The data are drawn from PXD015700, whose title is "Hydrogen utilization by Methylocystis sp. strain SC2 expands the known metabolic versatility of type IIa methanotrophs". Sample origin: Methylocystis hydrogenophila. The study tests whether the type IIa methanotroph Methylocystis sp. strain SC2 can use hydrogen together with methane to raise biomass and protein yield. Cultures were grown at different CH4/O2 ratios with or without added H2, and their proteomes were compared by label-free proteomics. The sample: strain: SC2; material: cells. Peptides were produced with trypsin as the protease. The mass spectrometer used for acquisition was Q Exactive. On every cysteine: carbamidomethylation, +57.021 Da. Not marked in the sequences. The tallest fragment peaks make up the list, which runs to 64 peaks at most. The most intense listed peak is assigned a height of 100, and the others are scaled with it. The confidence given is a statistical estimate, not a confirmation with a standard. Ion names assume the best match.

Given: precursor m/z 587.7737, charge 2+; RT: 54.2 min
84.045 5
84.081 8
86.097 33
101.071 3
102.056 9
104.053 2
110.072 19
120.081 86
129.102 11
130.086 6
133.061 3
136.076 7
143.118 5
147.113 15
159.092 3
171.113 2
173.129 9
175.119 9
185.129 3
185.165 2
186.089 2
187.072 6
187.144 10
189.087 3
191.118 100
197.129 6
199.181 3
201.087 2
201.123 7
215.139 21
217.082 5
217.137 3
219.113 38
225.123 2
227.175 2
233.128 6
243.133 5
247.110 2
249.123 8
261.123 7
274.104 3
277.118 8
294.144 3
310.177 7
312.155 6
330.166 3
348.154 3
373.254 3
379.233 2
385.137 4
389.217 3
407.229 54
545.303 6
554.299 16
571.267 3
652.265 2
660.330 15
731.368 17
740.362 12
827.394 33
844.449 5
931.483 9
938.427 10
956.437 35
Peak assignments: 147.113 [y1+ +K]; 310.177 [y2+ +Y]; 407.229 [y3+ +P]; 554.299 [y4+ +F]; 740.362 [y6+ +GE]; 827.394 [y7+ +S]; 956.437 [y8+ +E]; 219.113 [b2+ +AF]; 348.154 [b3+ +E]; 129.102 [y1-H2O+]; 130.086 [y1-NH3+]; 389.217 [y3-H2O+]; 938.427 [y8-H2O+]; 191.118 [a2+]; 187.072 [internal-GE]; 189.087 [internal-ES-CO]; 217.082 [internal-ES]; 233.128 [internal-PY-CO]; 249.123 [internal-FE-CO]; 261.123 [internal-PY]; 274.104 [internal-ESG]; 277.118 [internal-FE]; 84.045 [E-H2O immonium]; 84.081 [K-NH3 immonium]; 102.056 [E immonium]; 120.081 [F immonium]; 136.076 [Y immonium]
What it could be: {"AFESGEFPYK": "almost certain, 99%"}
Modified residues: none | Chemical formula: C56H75N11O17 | Mass error: -1.2 ppm | Matched intensity: 68% | Cleavages seen: 7 of 9 | Protein match: ADP/GDP-polyphosphate phosphotransferase (ppk2, A0ABX6ELM4) | Protein positions: 56-65 | Neutral mass: 1173.533 Da | Order not shown by the fragments: A1-F2, G5-E6